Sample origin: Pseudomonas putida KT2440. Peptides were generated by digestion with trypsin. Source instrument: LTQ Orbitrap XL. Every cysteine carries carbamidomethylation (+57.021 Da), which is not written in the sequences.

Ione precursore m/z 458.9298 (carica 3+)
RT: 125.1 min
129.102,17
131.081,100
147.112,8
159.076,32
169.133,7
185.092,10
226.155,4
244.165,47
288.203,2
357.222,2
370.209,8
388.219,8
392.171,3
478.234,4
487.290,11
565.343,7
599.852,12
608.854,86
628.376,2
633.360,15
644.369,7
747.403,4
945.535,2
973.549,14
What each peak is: y1-H2O 129.102; a2 131.081; y1 147.112; b2 159.076; int(SP) 185.092; y2-H2O 226.155; y2 244.165; int(SIR) 357.222; y4-H2O 370.209; y4 388.219; y5 487.290; y10 2+ 565.343; y11-H2O 2+ 599.852; y11 2+ 608.854; b6 628.376; y12 2+ 644.369; y7 747.403
Top candidate: SASIRIPYVGSPK, firm
Mods: none
Error: +0.6 ppm
Bonds covered: 8 of 12
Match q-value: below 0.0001
Protein match: Glutamine synthetase (glnA, Q88CY3)
Order not fixed by the main ion series: I4-I6, P7-Y8, G10-S11